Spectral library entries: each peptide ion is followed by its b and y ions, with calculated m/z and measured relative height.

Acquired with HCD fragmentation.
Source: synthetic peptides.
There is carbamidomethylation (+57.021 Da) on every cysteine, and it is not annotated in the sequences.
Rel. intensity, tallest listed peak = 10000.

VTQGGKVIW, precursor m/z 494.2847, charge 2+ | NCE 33
- (201.123,5098) [b2+]
- (205.097,10000) [y1+]
- (318.181,1801) [y2+]
- (386.203,500) [b4+]
- (394.227,900) [y7++]
- (417.250,200) [y3+]
- (443.225,300) [b5+]
- (444.751,1200) [y8++]
- (545.345,300) [y4+]
- (571.320,2200) [b6+]
- (602.366,800) [y5+]
- (659.388,5400) [y6+]
- (670.388,2400) [b7+]
- (783.472,1300) [b8+]
- (787.446,1300) [y7+]
- (888.494,900) [y8+]

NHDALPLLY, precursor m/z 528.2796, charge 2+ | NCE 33
- (182.081,3899) [y1+]
- (252.109,1000) [b2+]
- (276.132,100) [b5++]
- (295.165,2400) [y2+]
- (324.659,2600) [b6++]
- (367.136,900) [b3+]
- (381.201,300) [b7++]
- (438.173,3301) [b4+]
- (505.302,300) [y4+]
- (551.257,10000) [b5+]
- (648.310,1200) [b6+]
- (761.394,4500) [b7+]
- (874.478,500) [b8+]

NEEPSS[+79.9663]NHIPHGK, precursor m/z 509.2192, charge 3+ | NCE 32
- (147.113,800) [y1+]
- (204.134,2800) [y2+]
- (244.093,4900) [b2+]
- (341.193,1400) [y3+]
- (344.698,400) [y6++]
- (373.135,1899) [b3+]
- (438.246,10000) [y4+]
- (551.330,1200) [y5+]
- (577.261,7100) [y10++]
- (688.389,500) [y6+]

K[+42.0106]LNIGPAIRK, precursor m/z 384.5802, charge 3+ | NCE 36
- (147.113,400) [y1+]
- (244.171,100) [y4++]
- (284.197,5200) [b2+]
- (292.698,2700) [y5++]
- (303.214,800) [y2+]
- (321.208,700) [y6++]
- (377.750,100) [y7++]
- (398.240,10000) [b3+]
- (416.298,2400) [y3+]
- (487.335,6899) [y4+]
- (511.324,1000) [b4+]
- (568.345,500) [b5+]
- (584.388,6802) [y5+]
- (641.409,5000) [y6+]
- (754.493,600) [y7+]
- (868.536,300) [y8+]

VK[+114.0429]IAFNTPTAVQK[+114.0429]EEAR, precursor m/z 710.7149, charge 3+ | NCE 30
- (175.119,1500) [y1+]
- (188.103,300) [y3++]
- (246.156,2900) [y2+]
- (342.214,2500) [b2+]
- (373.693,300) [y5++]
- (375.199,1600) [y3+]
- (394.227,700) [b6++]
- (437.723,1100) [y6++]
- (444.751,800) [b7++]
- (487.257,1300) [y7++]
- (504.241,3601) [y4+]
- (522.775,1100) [y8++]
- (526.335,1200) [b4+]
- (543.801,400) [b9++]
- (573.299,500) [y9++]
- (579.319,300) [b10++]
- (621.826,9199) [y10++]
- (672.349,1700) [y11++]
- (673.403,2200) [b5+]
- (729.371,700) [y12++]
- (746.379,7202) [y5+]
- (787.446,3000) [b6+]
- (802.905,600) [y13++]
- (838.424,1400) [y14++]
- (874.438,10000) [y6+]
- (888.494,4800) [b7+]
- (894.966,900) [y15++]
- (973.506,6699) [y7+]
- (1044.543,5098) [y8+]
- (1145.591,3701) [y9+]
- (1157.631,900) [b10+]
- (1242.644,9102) [y10+]
- (1343.691,600) [y11+]

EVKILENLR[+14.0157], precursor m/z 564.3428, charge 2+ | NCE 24
- (189.135,600) [y1+]
- (229.118,500) [b2+]
- (302.219,100) [y2+]
- (357.213,1100) [b3+]
- (416.262,1300) [y3+]
- (450.287,10000) [y7++]
- (470.297,2600) [b4+]
- (499.821,4199) [y8++]
- (545.304,2800) [y4+]
- (583.381,800) [b5+]
- (658.388,8701) [y5+]
- (712.424,300) [b6+]
- (771.472,6699) [y6+]
- (899.567,1700) [y7+]

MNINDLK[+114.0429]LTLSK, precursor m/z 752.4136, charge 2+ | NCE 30
- (147.113,1000) [y1+]
- (234.145,3201) [y2+]
- (246.091,10000) [b2+]
- (347.229,1400) [y3+]
- (359.175,1500) [b3+]
- (448.277,3000) [y4+]
- (473.218,500) [b4+]
- (561.361,3101) [y5+]
- (573.330,700) [y9++]
- (588.245,600) [b5+]
- (629.872,2100) [y10++]
- (686.893,1500) [y11++]
- (701.329,500) [b6+]
- (803.499,2800) [y6+]
- (916.583,2000) [y7+]
- (943.467,500) [b7+]
- (1031.609,3401) [y8+]
- (1056.551,400) [b8+]
- (1145.652,7002) [y9+]
- (1157.598,300) [b9+]
- (1258.737,2300) [y10+]
- (1270.682,300) [b10+]
- (1357.714,200) [b11+]
- (1372.779,500) [y11+]